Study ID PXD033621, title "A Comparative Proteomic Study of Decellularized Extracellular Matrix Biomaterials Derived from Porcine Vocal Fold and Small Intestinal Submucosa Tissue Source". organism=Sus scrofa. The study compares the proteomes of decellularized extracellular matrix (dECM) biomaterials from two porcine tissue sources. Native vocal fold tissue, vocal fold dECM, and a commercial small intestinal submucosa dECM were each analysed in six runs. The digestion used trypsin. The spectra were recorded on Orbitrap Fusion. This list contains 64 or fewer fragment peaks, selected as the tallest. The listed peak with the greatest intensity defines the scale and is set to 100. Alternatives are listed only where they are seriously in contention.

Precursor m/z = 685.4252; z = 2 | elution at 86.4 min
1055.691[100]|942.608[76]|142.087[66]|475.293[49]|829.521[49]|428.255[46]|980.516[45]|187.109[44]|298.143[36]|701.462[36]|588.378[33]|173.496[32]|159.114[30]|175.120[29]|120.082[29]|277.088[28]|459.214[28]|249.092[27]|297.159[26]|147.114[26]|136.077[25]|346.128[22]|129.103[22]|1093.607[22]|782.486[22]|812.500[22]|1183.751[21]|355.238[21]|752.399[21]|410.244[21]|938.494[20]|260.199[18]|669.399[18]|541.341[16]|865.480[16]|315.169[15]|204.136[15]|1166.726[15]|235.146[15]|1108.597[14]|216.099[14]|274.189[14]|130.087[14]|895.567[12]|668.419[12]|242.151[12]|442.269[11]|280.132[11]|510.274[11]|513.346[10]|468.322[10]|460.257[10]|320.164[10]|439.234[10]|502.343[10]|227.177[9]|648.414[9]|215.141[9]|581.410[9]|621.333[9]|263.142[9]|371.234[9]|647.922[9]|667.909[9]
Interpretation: K(cm)QLLQLLSQIK
Assignment confidence: 0.75
Peak labels: 129.103 -> y1-H2O, 130.087 -> y1-NH3, 147.114 -> y1, 159.114 -> a1, 216.099 -> int. SQ, 227.177 -> int. LL, 242.151 -> int. QL, 260.199 -> y2, 297.159 -> b2-H2O, 298.143 -> b2-NH3, 315.169 -> b2, 355.238 -> int. QLL, 371.234 -> y3-NH3, 410.244 -> b3-H2O, 428.255 -> b3, 442.269 -> int. QLLS, 468.322 -> int. LLQL, 475.293 -> y4, 513.346 -> a4, 541.341 -> b4, 588.378 -> y5, 669.399 -> b5, 701.462 -> y6, 782.486 -> b6, 812.500 -> y7-NH3, 829.521 -> y7, 895.567 -> b7, 942.608 -> y8, 1055.691 -> y9, 1166.726 -> y10-NH3, 1183.751 -> y10